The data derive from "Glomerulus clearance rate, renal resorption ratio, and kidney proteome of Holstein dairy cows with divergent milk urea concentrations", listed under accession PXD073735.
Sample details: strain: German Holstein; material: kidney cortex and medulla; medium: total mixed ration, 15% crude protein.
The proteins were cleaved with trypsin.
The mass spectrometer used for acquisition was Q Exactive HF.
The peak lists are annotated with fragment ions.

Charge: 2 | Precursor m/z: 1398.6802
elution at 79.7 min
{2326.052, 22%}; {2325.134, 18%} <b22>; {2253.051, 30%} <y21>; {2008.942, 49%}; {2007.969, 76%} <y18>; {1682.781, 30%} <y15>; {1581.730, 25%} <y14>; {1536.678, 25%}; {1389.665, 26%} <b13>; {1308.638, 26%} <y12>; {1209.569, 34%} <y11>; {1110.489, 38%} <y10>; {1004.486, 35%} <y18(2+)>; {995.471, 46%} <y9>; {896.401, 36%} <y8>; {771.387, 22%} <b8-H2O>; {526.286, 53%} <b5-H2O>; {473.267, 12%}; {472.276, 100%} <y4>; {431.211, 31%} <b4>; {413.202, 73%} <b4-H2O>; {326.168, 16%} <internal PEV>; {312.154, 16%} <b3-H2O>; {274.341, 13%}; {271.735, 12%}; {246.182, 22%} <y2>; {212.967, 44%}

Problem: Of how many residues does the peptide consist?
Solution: 26 residues.

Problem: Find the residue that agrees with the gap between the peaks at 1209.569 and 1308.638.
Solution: The gap amounts to 99.069; the matching residue is valine (V) at residue mass 99.068.

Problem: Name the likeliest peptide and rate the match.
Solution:
  DTLTISGTPEVTC(pam)VVVDVGHDDPEVK (prob. 0.99)

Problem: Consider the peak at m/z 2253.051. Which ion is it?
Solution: The signal at m/z 2253.051 is annotated y21: the last 21 residues (SGTPEVTCVVVDVGHDDPEVK), charge 1+.

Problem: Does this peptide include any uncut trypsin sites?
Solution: None present.

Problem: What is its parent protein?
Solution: Ig-like domain-containing protein (A0A3Q1M3L6), residues 155 to 180.